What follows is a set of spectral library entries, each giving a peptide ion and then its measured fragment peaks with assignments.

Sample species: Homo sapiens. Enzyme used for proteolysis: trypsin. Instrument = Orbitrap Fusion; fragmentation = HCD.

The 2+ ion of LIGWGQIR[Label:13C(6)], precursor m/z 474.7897
120.081 4
129.102 3
130.085 2
136.075 4
137.116 2
139.799 2
142.828 2
143.118 2
143.522 2
147.113 3
155.118 2
163.944 2
169.097 7
173.430 7
173.461 2
175.119 3
181.139 4 (y1)
185.125 2
197.093 4
199.181 34 (a2)
200.140 12
201.123 4
227.175 6 (b2)
244.109 3 (int GW)
249.160 4
277.157 2
277.196 2 (y2-NH3)
292.166 3
333.212 4
361.248 2
423.240 4
424.403 2
446.296 6
479.304 15 (y4)
559.383 6
594.573 2
639.334 3
665.382 7 (y5)
705.374 3 (y6-NH3)
721.396 4
722.405 100 (y6)
835.482 10 (y7)
845.513 4
Probability correct: 99%

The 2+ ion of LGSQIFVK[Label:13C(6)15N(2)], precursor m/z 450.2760
120.081 94 (immonium F)
129.102 29
133.127 25
133.778 12
136.075 39
137.104 12
137.116 30 (y1-H2O)
142.778 21
142.843 19
142.855 25
142.867 13
143.069 13
147.113 17
155.127 26 (y1)
159.091 41
167.651 12
171.112 23 (b2)
173.455 22
175.119 23
181.138 20
199.181 30
205.705 17
210.026 75
215.136 17
227.175 15
227.643 13
254.195 24 (y2)
273.117 17 (int GSQ)
288.195 17
291.449 12
306.160 32
310.174 17
326.831 14
386.202 25 (b4)
396.821 14
401.264 21 (y3)
423.262 19
492.233 20
514.350 29 (y4)
532.311 16
533.398 33
536.344 21
570.299 28
575.314 16
615.345 20
688.405 15
729.439 29 (y6)
786.455 100 (y7)
900.754 19
Probability correct: 99%

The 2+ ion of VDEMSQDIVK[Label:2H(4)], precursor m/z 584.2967
120.081 24
126.303 5
129.103 13
133.127 9 (y1-H2O)
136.076 18
137.117 15
143.119 9
143.697 5
143.737 5
143.749 6
143.760 8
144.004 5
147.113 6
151.138 14 (y1)
159.092 10
169.097 28
187.108 42 (a2)
187.145 15
209.216 5
210.026 17
215.103 70 (b2)
215.121 6
216.099 8 (int SQ)
217.082 9 (int DE-CO)
220.591 6
245.078 22 (int DE)
250.207 13 (y2)
268.165 6
283.144 7
331.125 22 (int SQD)
339.204 15
344.146 44 (b3)
363.290 12 (y3)
413.228 10
432.240 6
435.773 45
436.281 9
438.274 14
444.209 12 (int SQDI)
462.167 12 (int MSQD)
478.320 18 (y4)
516.303 9
541.690 6
543.282 6
548.295 12
556.907 7
566.306 17
573.202 20
646.355 10
688.381 8
692.398 8
693.409 100 (y6)
706.236 9
725.397 13
743.442 93
824.448 64 (y7)
836.453 12
925.506 8
935.508 26
952.494 8
953.494 82 (y8)
1016.941 9
1050.516 10 (y9-H2O)
1067.512 11
1068.511 92 (y9)
Probability correct: 99%

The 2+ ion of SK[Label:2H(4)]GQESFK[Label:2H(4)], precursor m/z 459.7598
124.304 8
124.316 6
129.101 9
132.454 7
133.127 88 (y1-H2O)
134.111 10 (y1-NH3)
135.960 6
141.432 9
141.584 7
151.137 11 (y1)
173.459 15
181.138 12
186.263 8
276.785 9
312.047 9
344.201 52
352.559 8
385.240 17 (y3)
416.242 15 (y7²⁺)
515.274 10
534.285 9 (b5)
632.297 12
699.358 100 (y6)
Probability correct: 99%

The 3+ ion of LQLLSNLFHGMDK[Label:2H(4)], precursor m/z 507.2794
120.081 61 (immonium F)
129.065 5
129.102 4
131.118 59
133.127 9 (y1-H2O)
134.111 8 (y1-NH3)
142.441 5
142.819 5
148.046 8
148.055 8
148.087 14
151.137 11 (y1)
159.837 6
162.091 7
173.128 12 (int LS-CO)
197.127 19
199.181 69 (int LL-CO)
201.123 10 (int LS)
202.082 15 (int SN)
207.112 14
208.096 17
210.024 6
214.154 19 (a2)
224.140 7 (b2-H2O)
225.122 35 (b2-NH3)
227.175 20 (int LL)
235.108 12
242.150 86 (b2)
263.101 8
264.221 7
266.165 15 (y2)
315.167 18 (int LSN)
355.233 14 (b3)
377.189 11
397.207 8 (y3)
402.726 7
428.247 10
441.156 16 (int HGMD)
450.205 8
454.225 43 (y4)
483.244 7 (y8²⁺)
526.767 31 (y9²⁺)
527.261 8
549.314 13
550.319 17
573.275 10 (y5-H2O)
583.300 20 (y10²⁺)
589.253 9
591.285 50 (y5)
624.396 10
631.334 8 (y11-NH3²⁺)
639.849 12 (y11²⁺)
652.368 13 (b6-NH3)
656.320 11
664.337 11
665.344 22
694.866 9 (y12-H2O²⁺)
695.359 16 (y12-NH3²⁺)
736.333 8
737.363 9
738.353 59 (y6)
771.476 12
778.427 35
787.356 9
794.239 7
851.439 22 (y7)
852.428 12
864.455 8
865.460 28
902.392 14
965.487 32 (y8)
1015.469 9
1035.497 14 (y9-NH3)
1051.519 13
1052.511 100 (y9)
1165.606 17 (y10)
Probability correct: 99%